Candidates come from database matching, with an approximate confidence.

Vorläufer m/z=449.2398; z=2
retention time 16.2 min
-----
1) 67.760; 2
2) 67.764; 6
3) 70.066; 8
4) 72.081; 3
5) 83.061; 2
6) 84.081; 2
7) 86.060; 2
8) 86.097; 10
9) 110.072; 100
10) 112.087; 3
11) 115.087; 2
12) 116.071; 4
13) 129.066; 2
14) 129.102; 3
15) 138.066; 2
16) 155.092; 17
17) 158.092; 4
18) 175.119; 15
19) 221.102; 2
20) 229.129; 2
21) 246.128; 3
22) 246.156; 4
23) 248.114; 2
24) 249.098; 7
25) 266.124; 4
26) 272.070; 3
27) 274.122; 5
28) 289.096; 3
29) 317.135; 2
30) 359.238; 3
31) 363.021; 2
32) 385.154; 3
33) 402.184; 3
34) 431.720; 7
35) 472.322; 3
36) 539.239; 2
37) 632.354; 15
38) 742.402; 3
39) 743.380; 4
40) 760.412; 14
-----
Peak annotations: 175.119: y1 +R | 246.156: y2 +A | 359.238: y3 +L | 472.322: y4 +L | 632.354: y5 +C[+57.0215] | 760.412: y6 +Q | 266.124: b2 +HQ | 539.239: b4 +C[+57.0215]L | 158.092: y1-NH3 | 229.129: y2-NH3 | 743.380: y6-NH3 | 248.114: b2-H2O | 249.098: b2-NH3 | 246.128: int. C[+57.0215]L-CO | 274.122: int. C[+57.0215]L | 289.096: int. QC[+57.0215] | 86.097: Imm-L/I | 110.072: Imm-H | 112.087: Imm-R-NH3
Best candidate: HQC[+57.0215]LLAR
Confidence: secure, 99%
PTMs: carbamidomethylation on C3
Chemical formula: C37H64N14O10S
Monoisotopic mass: 896.4651 Da
Matched intensity: 73%
Bonds covered: 6 of 6
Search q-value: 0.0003
From protein: Alpha-fetoprotein (Afp, P02773)
Precursor neutral mass: 896.465 Da
Residues the ladder does not order: none

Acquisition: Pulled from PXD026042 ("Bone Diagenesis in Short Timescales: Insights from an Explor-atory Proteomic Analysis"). Sample: Rattus rattus. Sample details: material: limb bone; extract: acid-insoluble guanidine hydrochloride extract. The peptides result from digestion with trypsin. Run on Q Exactive HF.